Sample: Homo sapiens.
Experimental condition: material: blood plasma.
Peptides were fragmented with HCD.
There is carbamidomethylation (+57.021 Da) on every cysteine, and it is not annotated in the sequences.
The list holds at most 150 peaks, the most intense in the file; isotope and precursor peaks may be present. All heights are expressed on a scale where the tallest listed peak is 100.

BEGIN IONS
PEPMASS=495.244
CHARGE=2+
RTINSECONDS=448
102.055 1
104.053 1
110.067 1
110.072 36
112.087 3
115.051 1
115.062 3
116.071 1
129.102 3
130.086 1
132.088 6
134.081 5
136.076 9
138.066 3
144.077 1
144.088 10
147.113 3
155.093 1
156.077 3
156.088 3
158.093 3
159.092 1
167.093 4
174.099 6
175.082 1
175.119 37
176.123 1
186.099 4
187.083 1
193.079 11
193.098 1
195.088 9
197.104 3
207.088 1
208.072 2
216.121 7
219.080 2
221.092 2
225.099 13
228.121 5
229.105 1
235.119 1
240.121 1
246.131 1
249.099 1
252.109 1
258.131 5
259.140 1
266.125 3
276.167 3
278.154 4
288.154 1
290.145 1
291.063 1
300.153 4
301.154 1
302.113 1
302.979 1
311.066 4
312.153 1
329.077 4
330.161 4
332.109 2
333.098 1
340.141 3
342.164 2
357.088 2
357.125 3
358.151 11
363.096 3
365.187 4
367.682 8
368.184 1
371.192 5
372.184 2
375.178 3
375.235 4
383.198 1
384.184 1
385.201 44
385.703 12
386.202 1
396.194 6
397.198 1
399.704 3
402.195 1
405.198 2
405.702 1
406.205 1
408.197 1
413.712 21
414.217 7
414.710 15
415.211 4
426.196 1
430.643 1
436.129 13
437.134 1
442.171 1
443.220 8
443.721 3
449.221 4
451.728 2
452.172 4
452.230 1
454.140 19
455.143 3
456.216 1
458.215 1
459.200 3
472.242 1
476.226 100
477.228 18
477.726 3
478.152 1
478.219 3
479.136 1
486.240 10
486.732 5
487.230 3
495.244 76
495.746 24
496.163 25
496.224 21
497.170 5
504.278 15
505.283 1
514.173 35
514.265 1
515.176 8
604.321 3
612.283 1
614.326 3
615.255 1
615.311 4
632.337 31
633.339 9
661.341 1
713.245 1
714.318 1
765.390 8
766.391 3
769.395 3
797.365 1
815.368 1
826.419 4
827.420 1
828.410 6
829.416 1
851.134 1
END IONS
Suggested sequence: YGHQEVTR
Probability correct: 99%
PTMs: none
Monoisotopic mass: 988.4726 Da
Taxon: Homo sapiens
Neutral mass: 988.473 Da
Order taken from the database: none
Explained peaks:
495.244	parent 2+
385.201	y6 2+
175.119	y1
110.072	immonium H
632.337	y5
495.746	parent 2+ 13C
413.712	y7 2+
504.278	y4
385.703	y6 2+ 13C
358.151	b3
486.240	parent-H2O 2+
136.076	immonium Y
633.339	y5 13C
414.217	y7 2+ 13C
486.732	parent-NH3 2+
826.419	y7
375.235	y3
615.311	y5-NH3
769.395	y6
340.141	b3-H2O
112.087	immonium R-NH3
614.326	y5-H2O
276.167	y2
487.230	parent-NH3 2+ 13C
158.093	y1-NH3
405.198	y7-NH3 2+
221.092	b2
405.702	y7-NH3 2+ 13C
615.255	b5
505.283	y4 13C
102.055	immonium E
714.318	b6
815.368	b7
827.420	y7 13C
193.098	a2
259.140	y2-NH3
797.365	b7-H2O
406.205	y7-NH3 2+ 13C2
386.202	y6 2+ 13C2
176.123	y1 13C